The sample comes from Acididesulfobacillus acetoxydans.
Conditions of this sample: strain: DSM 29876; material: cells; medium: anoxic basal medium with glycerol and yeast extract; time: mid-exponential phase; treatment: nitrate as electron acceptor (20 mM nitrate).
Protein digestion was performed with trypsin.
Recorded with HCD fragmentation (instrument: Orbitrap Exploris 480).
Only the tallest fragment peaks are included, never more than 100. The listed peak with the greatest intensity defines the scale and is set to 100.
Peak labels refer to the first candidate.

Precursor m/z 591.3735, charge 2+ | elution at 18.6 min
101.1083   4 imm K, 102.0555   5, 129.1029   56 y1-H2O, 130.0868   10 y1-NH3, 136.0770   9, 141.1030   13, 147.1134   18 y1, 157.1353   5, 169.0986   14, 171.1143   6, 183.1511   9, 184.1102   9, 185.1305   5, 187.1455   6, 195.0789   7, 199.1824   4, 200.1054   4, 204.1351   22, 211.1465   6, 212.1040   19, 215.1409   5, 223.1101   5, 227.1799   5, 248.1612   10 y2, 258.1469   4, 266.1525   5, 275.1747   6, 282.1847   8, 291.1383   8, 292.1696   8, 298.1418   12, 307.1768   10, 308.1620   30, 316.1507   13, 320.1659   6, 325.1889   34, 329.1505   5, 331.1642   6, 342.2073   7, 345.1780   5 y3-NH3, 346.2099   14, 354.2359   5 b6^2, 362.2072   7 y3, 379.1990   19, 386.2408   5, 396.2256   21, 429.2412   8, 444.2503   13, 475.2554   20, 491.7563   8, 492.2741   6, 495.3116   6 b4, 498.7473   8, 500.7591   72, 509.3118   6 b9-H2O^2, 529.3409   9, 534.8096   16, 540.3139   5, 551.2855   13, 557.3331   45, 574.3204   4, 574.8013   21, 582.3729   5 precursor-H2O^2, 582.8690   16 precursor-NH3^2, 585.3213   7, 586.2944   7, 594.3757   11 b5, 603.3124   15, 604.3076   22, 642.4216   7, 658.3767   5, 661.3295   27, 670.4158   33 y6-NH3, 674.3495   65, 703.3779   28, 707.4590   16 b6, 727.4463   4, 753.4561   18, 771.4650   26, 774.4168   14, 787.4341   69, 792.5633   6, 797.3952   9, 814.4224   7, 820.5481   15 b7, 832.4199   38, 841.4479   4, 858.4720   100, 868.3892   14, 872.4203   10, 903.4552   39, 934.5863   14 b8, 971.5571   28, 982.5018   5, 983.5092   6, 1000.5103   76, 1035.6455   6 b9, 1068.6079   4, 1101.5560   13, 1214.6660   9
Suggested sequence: RLPQVLLNTK
Match probability: 90%
Next best: nothing close
Monoisotopic mass: 1180.7292 Da; Error: +2.8 ppm; Matched intensity: 16%; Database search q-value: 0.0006; Source protein: Phosphoglucosamine mutase (glmM, A0A8S0WEQ4); Species: Acididesulfobacillus acetoxydans; Precursor neutral mass: 1180.732 Da
Probably mixed in: KSDLILTPAEVERDGK (3+), giving y2 204.14, b3 331.16, b4 444.25, b5 557.33, y5 604.31, y6 703.38, b7 771.47, y7 832.42, y8 903.46, y9 1000.51, b10 1068.61, y10 1101.56